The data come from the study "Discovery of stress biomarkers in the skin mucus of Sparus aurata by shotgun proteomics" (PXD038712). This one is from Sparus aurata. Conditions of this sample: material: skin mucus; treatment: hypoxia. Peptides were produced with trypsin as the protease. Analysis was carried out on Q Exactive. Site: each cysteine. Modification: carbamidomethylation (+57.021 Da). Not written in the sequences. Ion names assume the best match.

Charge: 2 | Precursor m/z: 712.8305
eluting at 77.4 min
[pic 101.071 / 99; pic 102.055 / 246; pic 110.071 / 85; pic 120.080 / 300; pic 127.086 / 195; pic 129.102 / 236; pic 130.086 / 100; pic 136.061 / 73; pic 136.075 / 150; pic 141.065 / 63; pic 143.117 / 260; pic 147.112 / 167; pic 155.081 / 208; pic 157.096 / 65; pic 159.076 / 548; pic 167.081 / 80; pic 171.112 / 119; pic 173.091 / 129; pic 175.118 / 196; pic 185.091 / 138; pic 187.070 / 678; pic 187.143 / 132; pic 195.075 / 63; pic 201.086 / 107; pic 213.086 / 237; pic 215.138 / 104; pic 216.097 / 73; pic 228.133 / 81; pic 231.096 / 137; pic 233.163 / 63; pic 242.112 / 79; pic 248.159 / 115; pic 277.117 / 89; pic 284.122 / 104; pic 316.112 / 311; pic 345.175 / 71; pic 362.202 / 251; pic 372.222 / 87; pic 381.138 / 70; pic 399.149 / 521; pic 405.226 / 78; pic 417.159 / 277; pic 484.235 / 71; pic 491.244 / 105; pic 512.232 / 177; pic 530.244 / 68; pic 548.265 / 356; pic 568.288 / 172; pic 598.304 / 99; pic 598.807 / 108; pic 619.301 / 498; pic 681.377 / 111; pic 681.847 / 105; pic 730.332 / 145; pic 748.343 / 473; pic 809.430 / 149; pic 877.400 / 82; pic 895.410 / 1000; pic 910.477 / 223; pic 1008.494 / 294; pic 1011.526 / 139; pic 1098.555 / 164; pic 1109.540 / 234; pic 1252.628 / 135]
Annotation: 102.055 imm. E; 120.080 imm. F; 129.102 y1-H2O; 130.086 y1-NH3; 147.112 y1; 159.076 a2; 173.091 int. AE-CO; 187.070 b2; 187.143 int. TL-CO; 201.086 int. AE; 213.086 int. ET-H2O; 215.138 int. TL; 216.097 int. NT; 231.096 int. ET; 248.159 y2; 277.117 int. FE; 316.112 b3; 345.175 y3-NH3; 362.202 y3; 399.149 b4-H2O; 417.159 b4; 491.244 y4; 512.232 b5-H2O; 530.244 b5; 548.265 y5; 619.301 y6; 730.332 y7-H2O; 748.343 y7; 895.410 y8; 1008.494 y9; 1109.540 y10
Suggested sequence: DAETLFEAGENTK
Match confidence: high
Other possibilities: -
Monoisotopic mass: 1423.6467 Da
Intensity explained: 68%
Bonds covered: 11 of 12
Protein: Annexin (LOC115592787, A0A671XRZ8)
Observed mass: 1423.646 Da
Stretches of unproven order: D1-A2